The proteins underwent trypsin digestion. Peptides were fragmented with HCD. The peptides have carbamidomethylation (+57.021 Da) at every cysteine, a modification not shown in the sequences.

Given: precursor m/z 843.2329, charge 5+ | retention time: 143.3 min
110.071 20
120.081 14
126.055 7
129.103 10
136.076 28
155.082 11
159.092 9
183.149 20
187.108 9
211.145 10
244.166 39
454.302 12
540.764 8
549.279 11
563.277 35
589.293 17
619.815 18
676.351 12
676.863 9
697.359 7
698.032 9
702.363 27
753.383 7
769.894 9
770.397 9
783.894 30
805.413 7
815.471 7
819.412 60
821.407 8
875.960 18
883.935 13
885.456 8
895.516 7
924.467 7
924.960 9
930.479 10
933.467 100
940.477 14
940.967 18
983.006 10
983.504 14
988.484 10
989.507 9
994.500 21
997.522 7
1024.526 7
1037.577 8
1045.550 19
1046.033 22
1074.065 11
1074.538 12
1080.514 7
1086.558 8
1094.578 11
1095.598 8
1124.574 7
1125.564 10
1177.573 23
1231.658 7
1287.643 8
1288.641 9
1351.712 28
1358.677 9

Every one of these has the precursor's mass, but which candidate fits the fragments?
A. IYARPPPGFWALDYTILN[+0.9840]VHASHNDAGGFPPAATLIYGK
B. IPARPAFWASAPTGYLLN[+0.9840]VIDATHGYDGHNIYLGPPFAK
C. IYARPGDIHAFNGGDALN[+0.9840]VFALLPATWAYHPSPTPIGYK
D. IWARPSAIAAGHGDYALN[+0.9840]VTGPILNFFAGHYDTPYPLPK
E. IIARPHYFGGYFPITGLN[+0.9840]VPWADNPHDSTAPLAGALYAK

Candidate D: IWARPSAIAAGHGDYALN[+0.9840]VTGPILNFFAGHYDTPYPLPK. Count of matched b and y ions: 1 for A, 2 for B, 1 for C, 24 for D and 1 for E.

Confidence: secure
Ion assignments: 110.071 -> immonium H; 120.081 -> immonium F; 129.103 -> y1-H2O; 136.076 -> immonium Y; 155.082 -> internal GP; 159.092 -> immonium W; 183.149 -> internal PI-CO; 211.145 -> internal PI; 244.166 -> y2; 454.302 -> y4; 697.359 -> y18^3+; 702.363 -> b14^2+; 753.383 -> y13^2+; 783.894 -> b15^2+; 815.471 -> y7; 819.412 -> b16^2+; 821.407 -> y22^3+; 875.960 -> b17^2+; 883.935 -> y15^2+; 895.516 -> b8; 924.467 -> b18-H2O^2+; 924.960 -> b18-NH3^2+; 930.479 -> y8; 933.467 -> b18^2+; 940.477 -> y16^2+; 983.006 -> b19^2+; 983.504 -> b19^2+ isotope; 988.484 -> y17-NH3^2+; 994.500 -> y27^3+; 1024.526 -> b20-H2O^2+; 1037.577 -> b10; 1045.550 -> y18^2+; 1074.065 -> y19^2+; 1124.574 -> y20^2+; 1231.658 -> b12; 1287.643 -> y11; 1288.641 -> y11 isotope; 1358.677 -> y12